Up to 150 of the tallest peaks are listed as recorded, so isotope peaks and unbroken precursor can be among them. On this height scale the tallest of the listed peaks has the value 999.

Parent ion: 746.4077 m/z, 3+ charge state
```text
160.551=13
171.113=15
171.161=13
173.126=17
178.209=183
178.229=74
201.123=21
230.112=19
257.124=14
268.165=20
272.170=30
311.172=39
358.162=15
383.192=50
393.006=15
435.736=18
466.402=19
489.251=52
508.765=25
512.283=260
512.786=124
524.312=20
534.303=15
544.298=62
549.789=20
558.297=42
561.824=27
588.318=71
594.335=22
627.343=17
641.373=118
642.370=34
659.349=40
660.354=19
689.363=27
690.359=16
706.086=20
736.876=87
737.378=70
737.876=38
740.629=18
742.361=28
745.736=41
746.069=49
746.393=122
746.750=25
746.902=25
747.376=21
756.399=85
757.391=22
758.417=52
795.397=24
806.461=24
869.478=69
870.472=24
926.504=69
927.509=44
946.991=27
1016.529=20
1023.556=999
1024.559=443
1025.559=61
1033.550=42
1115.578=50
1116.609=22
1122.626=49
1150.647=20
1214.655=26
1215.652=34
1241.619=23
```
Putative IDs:
1. VTQQGLK(gg)M(ox)VVPGLDGAQIPR, high, 99%
Elemental formula: C96H165N29O30S | Calculated mass: 2236.1998 Da | Intensity explained: 68% | Bond coverage: 10 of 19 | From protein: Fatty acid synthase (FASN, P49327) | Position in protein: 1152-1171 | Neutral mass: 2236.201 Da
Peak assignments:
171.113,internal GL
173.126,a2
201.123,b2
230.112,internal TQ
257.124,internal QQ
268.165,internal PGL
272.170,y2
311.172,b3-18
383.192,internal PGLD
489.251,internal K(gg)M(ox)V
508.765,b8(2+)
512.283,y10(2+)
512.786,y10(2+) 13C
549.789,b9-17(2+)
558.297,b9(2+)
561.824,y11(2+)
588.318,internal K(gg)M(ox)VV
627.343,b6
641.373,y6
642.370,y6 13C
756.399,y7
869.478,b7
926.504,y9
927.509,y9 13C
1016.529,b8
1023.556,y10
1024.559,y10 13C
1025.559,y10 13C2
1115.578,b9
1122.626,y11
1214.655,b10
1215.652,b10 13C

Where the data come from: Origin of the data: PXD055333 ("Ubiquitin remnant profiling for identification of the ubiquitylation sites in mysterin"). The biological source of the sample is Homo sapiens. Sample conditions: strain: HEK293T; material: cells; genotype: mysterin RING finger mutant (H4014N) overexpression; extract: K-ε-GG ubiquitin remnant peptide enrichment. Peptides were produced with trypsin as the protease. MS instrument: Orbitrap Fusion Lumos | fragmentation: HCD.